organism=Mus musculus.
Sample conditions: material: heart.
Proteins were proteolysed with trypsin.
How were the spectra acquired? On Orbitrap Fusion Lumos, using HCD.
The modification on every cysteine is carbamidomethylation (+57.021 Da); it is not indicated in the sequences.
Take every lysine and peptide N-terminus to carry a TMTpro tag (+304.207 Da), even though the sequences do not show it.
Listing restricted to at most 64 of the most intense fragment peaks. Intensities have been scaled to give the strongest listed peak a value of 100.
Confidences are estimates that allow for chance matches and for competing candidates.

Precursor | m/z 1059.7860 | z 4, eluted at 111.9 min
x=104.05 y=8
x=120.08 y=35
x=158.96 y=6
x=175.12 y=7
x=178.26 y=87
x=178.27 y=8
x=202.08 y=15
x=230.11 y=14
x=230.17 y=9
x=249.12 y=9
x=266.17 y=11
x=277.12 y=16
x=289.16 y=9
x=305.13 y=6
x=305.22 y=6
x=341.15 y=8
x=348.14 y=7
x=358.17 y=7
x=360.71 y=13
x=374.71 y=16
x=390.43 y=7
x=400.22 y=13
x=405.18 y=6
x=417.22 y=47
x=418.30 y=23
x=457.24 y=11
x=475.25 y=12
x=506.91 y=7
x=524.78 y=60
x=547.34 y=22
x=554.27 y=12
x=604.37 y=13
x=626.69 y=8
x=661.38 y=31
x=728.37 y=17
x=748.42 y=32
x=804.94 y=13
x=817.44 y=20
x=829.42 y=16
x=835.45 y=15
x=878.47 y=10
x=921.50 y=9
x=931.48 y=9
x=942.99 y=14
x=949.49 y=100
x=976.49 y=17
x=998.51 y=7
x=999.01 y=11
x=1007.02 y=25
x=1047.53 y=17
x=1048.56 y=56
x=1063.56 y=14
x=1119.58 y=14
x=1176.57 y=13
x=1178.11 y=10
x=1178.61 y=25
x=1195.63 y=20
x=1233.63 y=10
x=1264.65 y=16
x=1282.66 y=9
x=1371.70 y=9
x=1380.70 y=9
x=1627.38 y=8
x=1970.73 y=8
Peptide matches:
* IEGGSSNVFSMFEQTQIQEFKEAFTIM(ox)DQNR (prob. 0.65)
* IEGGSSNVFSM(ox)FEQTQIQEFKEAFTIMDQNR (prob. 0.20)
The fragments leave the site open.
Organism: Mus musculus | Measured neutral mass: 4235.115 Da
Peak annotations under the best match: M immonium 104.05, F immonium 120.08, y1 175.12, int. SN 202.08, int. QT 230.11, int. FT 249.12, int. FE 277.12, y2 289.16, intact tag 305.22, int. QTQ 358.17, int. FEQ 405.18, y3 417.22, b1 418.30, b2 547.34, b3 604.37, b4 661.38, y6-CH4SO 728.37, b5 748.42, b6-H2O 817.44, y7-CH4SO 829.42, b6 835.45, a7 921.50, b7-H2O 931.48, b7 949.49, y8-CH4SO 976.49, b8 1048.56, y10-CH4SO 1176.57, b9-NH3 1178.61, b9 1195.63, b10-H2O 1264.65, b10 1282.66